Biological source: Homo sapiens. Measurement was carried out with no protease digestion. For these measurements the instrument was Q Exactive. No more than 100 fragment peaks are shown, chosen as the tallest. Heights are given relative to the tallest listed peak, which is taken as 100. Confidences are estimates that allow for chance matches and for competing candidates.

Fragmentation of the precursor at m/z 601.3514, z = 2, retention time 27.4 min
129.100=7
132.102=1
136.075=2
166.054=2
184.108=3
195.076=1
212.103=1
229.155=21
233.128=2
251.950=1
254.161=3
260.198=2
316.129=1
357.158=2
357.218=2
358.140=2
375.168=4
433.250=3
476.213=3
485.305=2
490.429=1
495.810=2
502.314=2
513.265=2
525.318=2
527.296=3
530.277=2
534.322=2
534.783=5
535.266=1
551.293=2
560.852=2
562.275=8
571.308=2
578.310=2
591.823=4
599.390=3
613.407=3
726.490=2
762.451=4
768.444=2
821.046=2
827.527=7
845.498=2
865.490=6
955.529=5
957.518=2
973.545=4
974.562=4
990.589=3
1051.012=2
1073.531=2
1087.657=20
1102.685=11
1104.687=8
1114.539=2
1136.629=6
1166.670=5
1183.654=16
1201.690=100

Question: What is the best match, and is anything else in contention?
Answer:
- NPYTIKKQPL - firm, 99%

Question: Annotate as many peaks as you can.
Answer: 1201.69 -> precursor; 229.16 -> y2; 1087.66 -> y9; 827.53 -> y7; 955.53 -> b8-H2O; 973.55 -> b8; 375.17 -> b3; 527.30 -> b9-NH3(2+); 613.41 -> y5; 184.11 -> a2; 476.21 -> b4; 990.59 -> y8; 726.49 -> y6; 136.08 -> imm(Y); 357.16 -> b3-H2O; 845.50 -> b7; 495.81 -> y8(2+); 358.14 -> b3-NH3; 485.31 -> y4; 357.22 -> y3; 212.10 -> b2; 132.10 -> y1; 195.08 -> b2-NH3

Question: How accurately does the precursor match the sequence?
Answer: Calculation gives m/z 601.3506, hence an error of +1.3 ppm.

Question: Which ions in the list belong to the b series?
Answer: b2, b3, b4, b7 and b8.